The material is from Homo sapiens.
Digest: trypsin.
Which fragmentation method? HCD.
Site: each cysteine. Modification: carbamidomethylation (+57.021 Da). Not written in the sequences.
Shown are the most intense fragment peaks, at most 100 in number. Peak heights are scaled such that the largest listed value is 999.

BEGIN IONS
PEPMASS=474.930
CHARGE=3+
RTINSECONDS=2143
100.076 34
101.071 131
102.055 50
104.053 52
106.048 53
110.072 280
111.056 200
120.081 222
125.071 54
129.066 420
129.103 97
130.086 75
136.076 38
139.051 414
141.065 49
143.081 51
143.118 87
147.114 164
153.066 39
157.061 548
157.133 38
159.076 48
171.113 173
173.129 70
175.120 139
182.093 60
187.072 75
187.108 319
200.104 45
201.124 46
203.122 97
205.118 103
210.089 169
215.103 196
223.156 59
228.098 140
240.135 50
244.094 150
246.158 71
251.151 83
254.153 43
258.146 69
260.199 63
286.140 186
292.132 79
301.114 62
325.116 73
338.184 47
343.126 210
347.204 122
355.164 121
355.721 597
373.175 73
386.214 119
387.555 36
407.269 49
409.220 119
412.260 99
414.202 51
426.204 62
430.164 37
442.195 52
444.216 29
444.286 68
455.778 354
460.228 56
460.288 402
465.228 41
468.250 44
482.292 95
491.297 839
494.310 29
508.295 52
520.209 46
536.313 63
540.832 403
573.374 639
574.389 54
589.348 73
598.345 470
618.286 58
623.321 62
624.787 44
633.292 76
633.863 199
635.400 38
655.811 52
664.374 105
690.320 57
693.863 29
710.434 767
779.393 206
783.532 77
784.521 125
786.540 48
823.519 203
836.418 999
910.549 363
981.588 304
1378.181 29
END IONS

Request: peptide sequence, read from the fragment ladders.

The precursor sits at m/z 474.930 with charge 3+, so the neutral mass is 1421.768 Da.

y series, read from the C-terminus, beginning at water plus a proton (19.018):
y1 175.120: +156.102 = R
y2 246.158: +71.038 = A
y3 347.204: +101.046 = T
y4 460.288: +113.084 = L/I
y5 573.374: +113.086 = L/I
y6 710.434: +137.060 = H
y7 823.519: +113.085 = L/I
y8 910.549: +87.030 = S
y9 981.588: +71.039 = A
Final y -> MH+: 441.19 = a stretch that the mass alone does not identify

Reading the b ions from the N-terminus, with a proton (1.007) as the start:
b? 157.061: +156.054 = a stretch that the mass alone does not identify
b? 228.098: +71.037 = A
b? 343.126: +115.028 = D
b? 442.195: +99.069 = V

These singly charged ions give only part of the sequence: (156.054 Da)ADVASLHLLTAR. L = Leu or Ile.

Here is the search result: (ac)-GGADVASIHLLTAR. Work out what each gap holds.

156.054 Da is (ac)-GG, whose residues add up to 156.053.
Its calculated mass is 1421.763 Da, and the precursor gives 1421.768.

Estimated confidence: 99%
Annotated peaks:
175.120,y1
246.158,y2
347.204,y3
460.288,y4
573.374,y5
710.434,y6
355.721,y6++
823.519,y7
412.260,y7++
910.549,y8
455.778,y8++
981.588,y9
491.297,y9++
540.832,y10++
598.345,y11++
633.863,y12++
157.061,b2
228.098,b3
343.126,b4
442.195,b5
482.292,y9-H2O++
139.051,b2-H2O
210.089,b3-H2O
325.116,b4-H2O
129.066,a2
200.104,a3
414.202,a5
141.065,int(AS-H2O)
143.118,int(VA-CO)
159.076,int(AS)
171.113,int(VA)
173.129,int(SI-CO)
187.072,int(AD)
187.108,int(DV-CO)
201.124,int(SI)
215.103,int(DV)
223.156,int(IH-CO)
240.135,int(VAS-H2O)
244.094,int(GAD)
251.151,int(IH)
258.146,int(VAS)
286.140,int(ADV)
338.184,int(SIH)
373.175,int(DVAS)
409.220,int(ASIH)
110.072,imm(H)